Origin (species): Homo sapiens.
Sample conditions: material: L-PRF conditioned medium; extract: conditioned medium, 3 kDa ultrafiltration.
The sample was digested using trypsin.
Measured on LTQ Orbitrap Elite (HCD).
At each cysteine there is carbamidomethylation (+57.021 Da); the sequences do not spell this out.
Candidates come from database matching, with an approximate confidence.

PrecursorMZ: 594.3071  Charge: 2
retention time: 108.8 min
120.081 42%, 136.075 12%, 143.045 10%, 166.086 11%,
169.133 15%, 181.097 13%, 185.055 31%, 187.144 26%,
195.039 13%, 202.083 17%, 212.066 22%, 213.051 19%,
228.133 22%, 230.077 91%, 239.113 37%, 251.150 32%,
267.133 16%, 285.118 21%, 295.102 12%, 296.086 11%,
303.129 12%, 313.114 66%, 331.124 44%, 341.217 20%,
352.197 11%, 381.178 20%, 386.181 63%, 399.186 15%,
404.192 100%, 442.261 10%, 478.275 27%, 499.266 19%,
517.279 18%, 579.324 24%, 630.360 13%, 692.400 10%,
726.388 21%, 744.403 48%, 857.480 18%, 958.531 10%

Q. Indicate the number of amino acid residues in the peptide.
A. Residue count: 10.

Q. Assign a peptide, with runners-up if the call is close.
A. DNTINLIHTF
Estimated confidence: 99%
Other possibilities: none close

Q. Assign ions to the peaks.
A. 120.081 is imm(F) | 166.086 is y1 | 202.083 is a2 | 212.066 is b2-H2O | 213.051 is b2-NH3 | 228.133 is int(IN) | 230.077 is b2 | 239.113 is int(HT) | 251.150 is int(IH) | 267.133 is y2 | 303.129 is a3 | 313.114 is b3-H2O | 331.124 is b3 | 341.217 is int(INL) | 352.197 is int(IHT) | 386.181 is y3-H2O | 404.192 is y3 | 442.261 is int(TINL) | 478.275 is int(NLIH) | 499.266 is y4-H2O | 517.279 is y4 | 630.360 is y5 | 726.388 is y6-H2O | 744.403 is y6 | 857.480 is y7 | 958.531 is y8

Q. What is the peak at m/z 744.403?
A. It is y6 at m/z 744.403: the last 6 residues (NLIHTF), charge 1+.

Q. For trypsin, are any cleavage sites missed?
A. It has none.

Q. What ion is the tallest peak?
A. The peak at m/z 404.192 is the ion y3, which here means the last 3 residues (HTF), charge 1+.

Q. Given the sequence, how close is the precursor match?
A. The expected m/z is 594.3064, making the error +1.2 ppm.